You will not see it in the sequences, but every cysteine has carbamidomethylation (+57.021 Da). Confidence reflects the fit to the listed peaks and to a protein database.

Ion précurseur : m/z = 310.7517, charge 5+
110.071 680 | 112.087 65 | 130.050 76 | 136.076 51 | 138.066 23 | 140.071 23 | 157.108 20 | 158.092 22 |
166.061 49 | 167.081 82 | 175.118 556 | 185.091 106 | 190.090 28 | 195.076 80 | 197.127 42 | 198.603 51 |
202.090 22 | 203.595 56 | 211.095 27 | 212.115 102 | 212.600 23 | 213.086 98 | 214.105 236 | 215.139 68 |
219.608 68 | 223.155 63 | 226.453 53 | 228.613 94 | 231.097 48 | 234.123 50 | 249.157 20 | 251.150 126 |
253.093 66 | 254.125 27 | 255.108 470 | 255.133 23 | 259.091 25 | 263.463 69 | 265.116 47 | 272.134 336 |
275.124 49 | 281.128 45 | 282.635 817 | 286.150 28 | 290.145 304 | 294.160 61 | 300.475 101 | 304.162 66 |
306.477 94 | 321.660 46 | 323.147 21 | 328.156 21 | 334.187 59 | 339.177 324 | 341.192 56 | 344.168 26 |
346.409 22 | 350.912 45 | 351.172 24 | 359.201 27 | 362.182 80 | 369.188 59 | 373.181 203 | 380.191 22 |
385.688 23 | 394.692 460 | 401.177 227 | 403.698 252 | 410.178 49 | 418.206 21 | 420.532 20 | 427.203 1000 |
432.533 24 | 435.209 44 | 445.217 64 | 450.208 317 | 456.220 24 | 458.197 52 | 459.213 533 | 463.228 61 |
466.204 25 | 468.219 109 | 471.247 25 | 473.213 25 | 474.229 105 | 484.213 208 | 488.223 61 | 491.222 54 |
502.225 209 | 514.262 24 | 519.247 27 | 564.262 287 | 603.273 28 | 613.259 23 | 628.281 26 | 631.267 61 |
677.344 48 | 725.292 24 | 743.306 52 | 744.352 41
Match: LDRETEELHHDR
Estimated confidence: very strong
Chemical formula: C63H100N22O24
Precursor mass error: -3.8 ppm
Matched intensity: 64%
Bonds covered: 8 of 11
Protein match: Endothelial differentiation-related factor 1 (EDF1, O60869)
Protein positions: 61-72
Order taken from the database: L1-E4
Fragment matches:
mz,ion
110.071,immonium H
112.087,immonium R-NH3
157.108,y1-H2O
158.092,y1-NH3
175.118,y1
213.086,int. ET-H2O
214.105,y3++
223.155,int. LH-CO
226.453,y5+++
231.097,int. ET
251.150,int. LH
253.093,int. HD
259.091,int. EE
272.134,y2-H2O
275.124,int. HH
282.635,y4++
286.150,int. RE
290.145,y2
339.177,y5++
362.182,int. ELH-H2O
380.191,int. ELH
394.692,y6-H2O++
401.177,int. DRE
403.698,y6++
410.178,y3-NH3
427.203,y3
459.213,b11+++
468.219,y7++
502.225,int. DRET
514.262,b4
564.262,y4
677.344,y5
744.352,b6

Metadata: Sample origin: Homo sapiens. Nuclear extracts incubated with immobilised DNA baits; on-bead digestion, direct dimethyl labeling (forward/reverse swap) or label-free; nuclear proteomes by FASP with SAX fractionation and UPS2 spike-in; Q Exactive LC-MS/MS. The sample: strain: K562; treatment: none (nuclear proteome); extract: nuclear extract, FASP digest; method: label-free, SAX fractionation; fraction: SAX pH 6. The peptides result from digestion with trypsin. Fragmented using HCD.